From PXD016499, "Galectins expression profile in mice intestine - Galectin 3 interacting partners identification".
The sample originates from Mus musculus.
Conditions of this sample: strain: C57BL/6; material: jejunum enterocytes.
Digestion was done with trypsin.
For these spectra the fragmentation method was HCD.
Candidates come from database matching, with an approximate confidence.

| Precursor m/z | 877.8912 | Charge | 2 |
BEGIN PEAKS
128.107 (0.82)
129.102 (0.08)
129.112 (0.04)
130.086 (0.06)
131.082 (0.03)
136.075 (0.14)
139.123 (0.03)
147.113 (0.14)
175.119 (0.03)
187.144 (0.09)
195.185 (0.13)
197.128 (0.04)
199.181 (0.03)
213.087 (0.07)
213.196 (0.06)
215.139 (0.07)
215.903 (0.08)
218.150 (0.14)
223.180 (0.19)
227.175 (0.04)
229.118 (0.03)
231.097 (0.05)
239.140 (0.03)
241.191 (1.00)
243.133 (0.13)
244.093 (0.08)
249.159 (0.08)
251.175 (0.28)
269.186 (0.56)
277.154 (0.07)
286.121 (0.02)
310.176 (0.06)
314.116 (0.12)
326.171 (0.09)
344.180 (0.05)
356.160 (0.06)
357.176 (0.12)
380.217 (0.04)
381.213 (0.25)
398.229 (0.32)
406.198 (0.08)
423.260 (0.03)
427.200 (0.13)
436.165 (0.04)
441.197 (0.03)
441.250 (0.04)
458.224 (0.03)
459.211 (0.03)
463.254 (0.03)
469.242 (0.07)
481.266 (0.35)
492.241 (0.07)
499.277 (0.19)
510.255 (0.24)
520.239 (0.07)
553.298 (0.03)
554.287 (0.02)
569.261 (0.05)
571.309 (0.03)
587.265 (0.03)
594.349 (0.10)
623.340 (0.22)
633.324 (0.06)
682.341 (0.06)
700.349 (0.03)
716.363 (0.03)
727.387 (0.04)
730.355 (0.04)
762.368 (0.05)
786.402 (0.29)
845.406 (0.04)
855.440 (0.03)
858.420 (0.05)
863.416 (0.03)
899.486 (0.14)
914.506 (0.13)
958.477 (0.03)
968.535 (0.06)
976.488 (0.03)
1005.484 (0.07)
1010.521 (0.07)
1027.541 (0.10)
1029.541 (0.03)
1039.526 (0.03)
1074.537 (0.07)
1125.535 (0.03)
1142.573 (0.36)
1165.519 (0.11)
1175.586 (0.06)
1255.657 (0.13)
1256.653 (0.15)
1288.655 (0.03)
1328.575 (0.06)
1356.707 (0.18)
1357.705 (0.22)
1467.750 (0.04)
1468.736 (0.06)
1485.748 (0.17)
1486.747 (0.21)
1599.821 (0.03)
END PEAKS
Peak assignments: y1 = 147.113; y2 = 310.176; y3 = 423.260; y5 = 730.355; y6 = 858.420; y7 = 1005.484; y8 = 1165.519; y9 = 1328.575; b3 = 314.116; b4 = 427.200; y1-H2O = 129.102; y1-NH3 = 130.086; y4-NH3 = 553.298; a3 = 286.121; immonium Y = 136.075
Plausible peptides:
1. C[+39.9949]AVLYC[+57.0215]FQC[+57.0215]FLYK - about even
Observed mass: 1753.768 Da